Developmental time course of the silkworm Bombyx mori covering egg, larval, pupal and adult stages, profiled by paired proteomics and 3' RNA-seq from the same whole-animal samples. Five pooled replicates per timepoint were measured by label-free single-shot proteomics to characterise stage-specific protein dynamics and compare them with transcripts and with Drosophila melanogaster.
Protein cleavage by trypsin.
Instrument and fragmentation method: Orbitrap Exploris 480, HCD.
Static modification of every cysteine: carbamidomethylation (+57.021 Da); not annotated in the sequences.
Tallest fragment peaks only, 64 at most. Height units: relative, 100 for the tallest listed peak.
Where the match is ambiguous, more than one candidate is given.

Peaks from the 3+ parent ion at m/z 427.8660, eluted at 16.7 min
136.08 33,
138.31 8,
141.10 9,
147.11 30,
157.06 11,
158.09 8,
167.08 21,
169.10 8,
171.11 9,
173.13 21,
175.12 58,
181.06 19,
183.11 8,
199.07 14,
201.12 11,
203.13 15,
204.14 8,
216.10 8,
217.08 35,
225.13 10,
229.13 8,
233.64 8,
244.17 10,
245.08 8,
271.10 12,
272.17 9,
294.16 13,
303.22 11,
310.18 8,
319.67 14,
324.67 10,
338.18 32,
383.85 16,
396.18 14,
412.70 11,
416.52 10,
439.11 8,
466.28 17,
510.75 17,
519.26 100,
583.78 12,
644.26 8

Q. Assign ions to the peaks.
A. 175.12 y1 +R | 338.18 y2 +Y | 466.28 y3 +K | 233.64 y3^2 | 319.67 y5^2 +GD | 412.70 y7^2 +GE | 519.26 y9^2 +GR | 583.78 y10^2 +E | 245.08 b2 +DE | 644.26 b6 | 158.09 y1-NH3 | 225.13 y3-NH3^2 | 510.75 y9-NH3^2 | 217.08 a2 | 136.08 Imm-Y

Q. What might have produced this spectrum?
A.
1. DEGRGEGDKYR | almost certain, 99%